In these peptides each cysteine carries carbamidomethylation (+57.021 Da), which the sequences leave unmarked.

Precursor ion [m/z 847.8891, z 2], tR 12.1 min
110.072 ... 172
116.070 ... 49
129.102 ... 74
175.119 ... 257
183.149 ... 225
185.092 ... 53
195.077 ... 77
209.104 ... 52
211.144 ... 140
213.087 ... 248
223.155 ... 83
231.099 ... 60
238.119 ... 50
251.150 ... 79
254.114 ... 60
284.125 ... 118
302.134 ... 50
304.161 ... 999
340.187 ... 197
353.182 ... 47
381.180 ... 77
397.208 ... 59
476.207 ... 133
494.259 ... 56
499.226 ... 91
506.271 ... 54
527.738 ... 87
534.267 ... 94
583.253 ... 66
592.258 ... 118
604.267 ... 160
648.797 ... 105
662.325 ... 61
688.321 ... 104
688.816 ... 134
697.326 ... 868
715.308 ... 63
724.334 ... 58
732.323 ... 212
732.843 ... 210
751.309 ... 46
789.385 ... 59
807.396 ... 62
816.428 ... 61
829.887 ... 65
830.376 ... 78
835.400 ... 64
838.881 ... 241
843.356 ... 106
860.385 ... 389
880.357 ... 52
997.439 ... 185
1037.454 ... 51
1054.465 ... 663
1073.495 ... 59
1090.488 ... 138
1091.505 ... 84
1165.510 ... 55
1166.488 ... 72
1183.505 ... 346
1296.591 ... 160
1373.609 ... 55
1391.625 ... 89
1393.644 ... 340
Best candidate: ETAPLEGHQQQGDER - 99%
Chemical formula: C68H107N23O28 | Theoretical neutral mass: 1693.7656 Da | Bond coverage: 12 of 14 | From protein: Y-box-binding protein 2 (YBX2, Q9Y2T7) | Protein's organism: Homo sapiens | Residues whose order the peaks leave open: E1-T2, G12-D13
Ion assignments: 175.119 -> y1; 304.161 -> y2; 476.207 -> y4; 604.267 -> y5; 732.323 -> y6; 860.385 -> y7; 997.439 -> y8; 499.226 -> y8++; 1054.465 -> y9; 527.738 -> y9++; 1183.505 -> y10; 592.258 -> y10++; 1296.591 -> y11; 648.797 -> y11++; 1393.644 -> y12; 697.326 -> y12++; 732.843 -> y13++; 231.099 -> b2; 302.134 -> b3; 835.400 -> b8; 1091.505 -> b10; 1391.625 -> b13; 715.308 -> y6-NH3; 843.356 -> y7-NH3; 1165.510 -> y10-H2O; 1166.488 -> y10-NH3; 583.253 -> y10-H2O++; 688.321 -> y12-H2O++; 688.816 -> y12-NH3++; 724.334 -> y13-NH3++; 213.087 -> b2-H2O; 284.125 -> b3-H2O; 381.180 -> b4-H2O; 494.259 -> b5-H2O; 1073.495 -> b10-H2O; 1373.609 -> b13-H2O; 807.396 -> a8; 838.881 -> precursor-H2O++; 183.149 -> internal-PL-CO; 211.144 -> internal-PL; 340.187 -> internal-PLE; 397.208 -> internal-PLEG; 534.267 -> internal-PLEGH; 662.325 -> internal-PLEGHQ; 110.072 -> immonium H

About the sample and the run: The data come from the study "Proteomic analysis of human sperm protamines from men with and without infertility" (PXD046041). Sample species: Homo sapiens. The sample: material: sperm; extract: acid-extracted protamines, gel bands of protamine 1 and 2. For digestion, trypsin was used. Analysis was carried out on Orbitrap Fusion Lumos.